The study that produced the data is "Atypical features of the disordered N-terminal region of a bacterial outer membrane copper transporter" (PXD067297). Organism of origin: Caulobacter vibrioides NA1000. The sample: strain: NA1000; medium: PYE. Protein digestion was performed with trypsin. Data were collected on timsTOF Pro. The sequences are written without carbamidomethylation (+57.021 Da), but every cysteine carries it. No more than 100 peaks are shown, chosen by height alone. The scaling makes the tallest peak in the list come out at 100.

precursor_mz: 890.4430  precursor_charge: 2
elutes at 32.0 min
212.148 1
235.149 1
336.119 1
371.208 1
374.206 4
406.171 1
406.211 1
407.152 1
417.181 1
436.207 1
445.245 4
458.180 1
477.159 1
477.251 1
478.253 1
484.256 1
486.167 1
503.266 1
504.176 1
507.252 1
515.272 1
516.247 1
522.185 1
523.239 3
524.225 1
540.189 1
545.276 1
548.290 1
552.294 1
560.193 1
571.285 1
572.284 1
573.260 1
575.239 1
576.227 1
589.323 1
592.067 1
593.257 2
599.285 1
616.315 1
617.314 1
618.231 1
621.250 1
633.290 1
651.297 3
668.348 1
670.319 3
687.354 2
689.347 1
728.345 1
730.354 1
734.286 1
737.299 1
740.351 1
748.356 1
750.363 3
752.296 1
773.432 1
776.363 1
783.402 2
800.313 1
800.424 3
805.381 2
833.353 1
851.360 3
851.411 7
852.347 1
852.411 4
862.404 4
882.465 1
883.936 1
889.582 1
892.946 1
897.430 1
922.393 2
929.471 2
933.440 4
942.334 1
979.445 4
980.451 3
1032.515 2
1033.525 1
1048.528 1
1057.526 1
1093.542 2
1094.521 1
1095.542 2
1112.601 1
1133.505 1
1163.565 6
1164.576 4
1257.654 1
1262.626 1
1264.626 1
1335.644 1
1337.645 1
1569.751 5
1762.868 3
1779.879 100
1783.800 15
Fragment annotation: 436.21 is y4 | 523.24 is y5 +S | 651.30 is y6 +Q | 750.36 is y7 +V | 851.41 is y8 +T | 1093.54 is y10 +LE | 1335.64 is y13 +GNA | 1569.75 is y15 +YA | 374.21 is b3 +PIY | 445.25 is b4 +A | 616.32 is b6 +GN | 687.35 is b7 +A | 800.42 is b8 +L | 929.47 is b9 +E | 1257.65 is b12 +TVQ | 633.29 is y6-H2O | 776.36 is y15-H2O++ | 484.26 is b5-H2O | 599.29 is b6-NH3 | 670.32 is b7-NH3 | 783.40 is b8-NH3 | 1779.88 is prec | 406.17 is internal-YAGN | 852.41 is y8 13C
Best hit: PIYAGNALETVQSSDSK
Estimated probability: 0.99
Molecular formula: C76H122N20O29
Monoisotopic mass: 1778.8687 Da
Error: +1.6 ppm
Share of listed intensity explained: 60%
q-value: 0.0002
Species: Caulobacter vibrioides
Measured neutral mass: 1778.871 Da
Order taken from the database: P1-I2, G5-N6, S14-K17